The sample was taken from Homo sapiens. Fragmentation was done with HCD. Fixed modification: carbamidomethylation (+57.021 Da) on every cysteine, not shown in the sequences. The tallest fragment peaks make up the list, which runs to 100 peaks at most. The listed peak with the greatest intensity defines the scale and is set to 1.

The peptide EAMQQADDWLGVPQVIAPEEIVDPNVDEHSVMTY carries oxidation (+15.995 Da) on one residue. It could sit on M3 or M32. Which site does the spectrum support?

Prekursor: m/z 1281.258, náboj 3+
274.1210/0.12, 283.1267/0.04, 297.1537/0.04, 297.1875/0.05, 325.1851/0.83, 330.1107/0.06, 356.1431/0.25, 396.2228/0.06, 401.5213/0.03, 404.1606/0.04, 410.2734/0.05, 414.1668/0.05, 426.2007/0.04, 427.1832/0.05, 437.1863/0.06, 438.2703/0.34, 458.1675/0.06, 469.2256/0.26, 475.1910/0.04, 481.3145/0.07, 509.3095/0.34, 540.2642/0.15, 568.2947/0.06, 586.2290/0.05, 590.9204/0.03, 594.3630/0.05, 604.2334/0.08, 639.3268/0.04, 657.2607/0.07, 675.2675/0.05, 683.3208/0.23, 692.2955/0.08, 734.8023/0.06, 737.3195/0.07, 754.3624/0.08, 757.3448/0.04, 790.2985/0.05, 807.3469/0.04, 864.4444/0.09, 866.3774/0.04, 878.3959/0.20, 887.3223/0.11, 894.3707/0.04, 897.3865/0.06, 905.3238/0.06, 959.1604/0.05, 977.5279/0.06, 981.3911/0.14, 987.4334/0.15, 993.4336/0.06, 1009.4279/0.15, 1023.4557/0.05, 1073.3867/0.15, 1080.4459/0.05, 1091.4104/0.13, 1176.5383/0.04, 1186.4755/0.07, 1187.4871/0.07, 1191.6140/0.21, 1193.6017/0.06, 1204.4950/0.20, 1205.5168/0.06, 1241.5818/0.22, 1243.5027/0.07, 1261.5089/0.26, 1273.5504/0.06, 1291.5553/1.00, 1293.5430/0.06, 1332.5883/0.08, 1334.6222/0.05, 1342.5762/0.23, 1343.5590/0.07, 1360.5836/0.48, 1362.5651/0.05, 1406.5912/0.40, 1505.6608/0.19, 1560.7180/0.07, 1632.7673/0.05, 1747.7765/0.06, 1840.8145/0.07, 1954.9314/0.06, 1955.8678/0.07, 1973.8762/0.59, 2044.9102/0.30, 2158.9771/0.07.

M3 bears the modification, and the peptide is EAM[+15.9949]QQADDWLGVPQVIAPEEIVDPNVDEHSVMTY. When tested against y11 at 1291.5553, b12 at 1360.5836 and y17 at 1973.8762, the placement at M3 holds and the placement at M32 does not.

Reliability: 99%
Peak labels: 283.1267 = y2; 325.1851 = internal VPQ; 330.1107 = b3-H2O; 356.1431 = internal PEE; 404.1606 = internal M[+15.9949]QQ; 414.1668 = y3; 427.1832 = internal APEE; 438.2703 = internal PQVI; 458.1675 = b4-H2O; 469.2256 = internal PEEI; 475.1910 = internal AM[+15.9949]QQ; 568.2947 = internal PEEIV; 586.2290 = b5-H2O; 604.2334 = b5; 657.2607 = b6-H2O; 675.2675 = b6; 683.3208 = internal PEEIVD; 692.2955 = internal PNVDEH; 737.3195 = y6; 790.2985 = b7; 866.3774 = y7; 887.3223 = b8-H2O; 905.3238 = b8; 981.3911 = y8; 987.4334 = y17++; 1073.3867 = b9-H2O; 1080.4459 = y9; 1091.4104 = b9; 1186.4755 = b10-H2O; 1187.4871 = b10-NH3; 1204.4950 = b10; 1241.5818 = y22++; 1243.5027 = b11-H2O; 1261.5089 = b11; 1273.5504 = y11-H2O; 1291.5553 = y11; 1332.5883 = a12; 1342.5762 = b12-H2O; 1343.5590 = b12-NH3; 1360.5836 = b12; 1406.5912 = y12; 1505.6608 = y13; 1747.7765 = y15; 1955.8678 = y17-H2O; 1973.8762 = y17; 2044.9102 = y18